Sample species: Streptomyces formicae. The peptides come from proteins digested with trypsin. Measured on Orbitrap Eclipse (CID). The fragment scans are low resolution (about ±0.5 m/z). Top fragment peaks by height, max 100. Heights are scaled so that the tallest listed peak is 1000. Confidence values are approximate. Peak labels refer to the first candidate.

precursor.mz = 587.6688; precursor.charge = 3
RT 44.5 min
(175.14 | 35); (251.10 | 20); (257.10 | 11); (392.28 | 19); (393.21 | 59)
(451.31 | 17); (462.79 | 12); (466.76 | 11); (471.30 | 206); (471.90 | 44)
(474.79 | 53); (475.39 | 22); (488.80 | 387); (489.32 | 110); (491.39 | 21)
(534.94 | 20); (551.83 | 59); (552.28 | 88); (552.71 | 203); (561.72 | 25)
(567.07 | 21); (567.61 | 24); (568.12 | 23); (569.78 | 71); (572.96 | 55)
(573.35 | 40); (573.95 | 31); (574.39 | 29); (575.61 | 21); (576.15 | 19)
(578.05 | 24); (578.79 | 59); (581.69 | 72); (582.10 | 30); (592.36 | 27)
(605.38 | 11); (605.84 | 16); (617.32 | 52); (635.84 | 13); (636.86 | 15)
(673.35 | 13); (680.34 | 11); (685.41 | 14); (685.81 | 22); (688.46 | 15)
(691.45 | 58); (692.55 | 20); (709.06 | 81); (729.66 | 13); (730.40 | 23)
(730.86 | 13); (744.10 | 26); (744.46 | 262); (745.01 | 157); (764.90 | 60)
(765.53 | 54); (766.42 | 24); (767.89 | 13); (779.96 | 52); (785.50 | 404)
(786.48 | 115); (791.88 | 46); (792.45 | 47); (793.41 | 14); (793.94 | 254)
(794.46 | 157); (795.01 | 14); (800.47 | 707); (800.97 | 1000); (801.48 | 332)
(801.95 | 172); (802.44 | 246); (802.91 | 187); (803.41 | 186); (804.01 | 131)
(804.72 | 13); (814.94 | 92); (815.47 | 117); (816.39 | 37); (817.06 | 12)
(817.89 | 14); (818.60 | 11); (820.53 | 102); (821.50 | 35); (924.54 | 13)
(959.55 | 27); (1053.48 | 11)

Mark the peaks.
y1 175.14, y5 489.32, y7 617.32, y9 785.50, y9^2+ 393.21, b2 491.39, b3 592.36, b4 691.45, b5 820.53, b6^2+ 488.80, b8^2+ 572.96, b12^2+ 709.06, b13^2+ 744.46, b14^2+ 793.94, b6-NH3 959.55, y10^2+ or y5-H2O 471.30, b4 isotope 692.55, y9 isotope 786.48, b5 isotope 821.50

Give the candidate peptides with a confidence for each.
[TMTpro]-SVTVERPAGASGAVR (secure)

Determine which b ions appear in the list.
b2, b3, b4, b5, b6, b8, b12, b13 and b14.

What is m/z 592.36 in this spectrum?
The ion b3 gives the peak at m/z 592.36; it corresponds to the first 3 residues (SVT), charge 1+.

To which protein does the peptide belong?
Putative secreted peptidase (KY5_2507c, A0A291Q7P9), residues 71 to 85.

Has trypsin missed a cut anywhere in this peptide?
There are none.